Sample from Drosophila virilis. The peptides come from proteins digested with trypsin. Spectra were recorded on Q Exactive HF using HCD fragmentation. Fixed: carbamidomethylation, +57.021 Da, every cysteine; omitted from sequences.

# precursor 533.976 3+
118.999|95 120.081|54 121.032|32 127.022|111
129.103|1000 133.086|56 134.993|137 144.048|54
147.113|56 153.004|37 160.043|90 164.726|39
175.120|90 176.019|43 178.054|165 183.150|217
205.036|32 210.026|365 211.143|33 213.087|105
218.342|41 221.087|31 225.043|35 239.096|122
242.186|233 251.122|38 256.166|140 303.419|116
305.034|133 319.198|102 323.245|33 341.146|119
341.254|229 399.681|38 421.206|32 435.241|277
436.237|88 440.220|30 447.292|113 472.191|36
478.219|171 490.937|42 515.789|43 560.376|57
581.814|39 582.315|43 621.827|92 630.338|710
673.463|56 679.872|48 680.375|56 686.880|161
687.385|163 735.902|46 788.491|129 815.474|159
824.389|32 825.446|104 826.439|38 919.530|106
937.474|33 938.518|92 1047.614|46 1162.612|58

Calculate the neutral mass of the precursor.
Using (m/z − 1.00728) × 3, the mass is 1598.906 Da.

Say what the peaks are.
* 147.113 = y1 +K
* 319.198 = y3 +TA
* 447.292 = y4 +K
* 560.376 = y5 +I
* 673.463 = y6 +I
* 788.491 = y7 +D
* 919.530 = y8 +M
* 1162.612 = y10 +DQ
* 581.814 = y10++
* 630.338 = y11++ +P
* 679.872 = y12++ +V
* 242.186 = b2 +LK
* 341.254 = b3 +V
* 129.103 = y1-H2O
* 515.789 = y9-NH3++
* 621.827 = y11-NH3++
* 323.245 = b3-H2O
* 211.143 = b4-NH3++
* 341.146 = int. PDQ
* 582.315 = y10++ isotope
* 680.375 = y12++ isotope

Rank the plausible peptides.
1. LKVPDQMDIIKTAK | firm

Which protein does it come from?
40S ribosomal protein S19a (Dvir\GJ15624, B4MAP9), residues 28 to 41.

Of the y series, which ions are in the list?
y1, y3, y4, y5, y6, y7, y8, y10, y11 and y12.

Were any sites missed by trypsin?
Missed sites: 2, after K2 and K11.

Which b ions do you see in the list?
b2 and b3.